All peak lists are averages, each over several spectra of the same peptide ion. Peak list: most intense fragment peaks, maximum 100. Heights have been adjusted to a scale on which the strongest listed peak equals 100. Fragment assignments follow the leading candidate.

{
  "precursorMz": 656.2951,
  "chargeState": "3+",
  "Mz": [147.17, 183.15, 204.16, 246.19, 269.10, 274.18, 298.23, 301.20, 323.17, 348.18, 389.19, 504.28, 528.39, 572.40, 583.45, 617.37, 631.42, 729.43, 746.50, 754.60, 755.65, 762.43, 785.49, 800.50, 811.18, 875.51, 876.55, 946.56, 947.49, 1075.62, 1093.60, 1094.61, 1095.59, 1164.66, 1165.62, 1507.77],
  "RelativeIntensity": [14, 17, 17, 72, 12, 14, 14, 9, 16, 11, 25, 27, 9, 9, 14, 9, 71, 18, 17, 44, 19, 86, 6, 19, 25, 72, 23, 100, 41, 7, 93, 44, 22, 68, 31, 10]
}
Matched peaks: 147.17: y1, 183.15: y3++, 631.42: y5, 762.43: y6, 875.51: y7, 946.56: y8, 1093.60: y9, 1164.66: y10, 389.19: y10+++, 1507.77: y13, 754.60: y13++, 811.18: y14++, 348.18: y3-NH3, 1075.62: y9-H2O, 785.49: b7-H2O, 876.55: y7 isotope, 947.49: y8 isotope, 1094.61: y9 isotope, 1165.62: y10 isotope
Ranking:
1) ADC(+57.02)LDDLAFAIMHEMSK: very high
Modifications: carbamidomethylation on C3; Calculated mass: 1965.8635 Da

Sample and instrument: Sample species: Zea mays. Acquired with HCD fragmentation. Fragment m/z values are accurate only to about 0.5.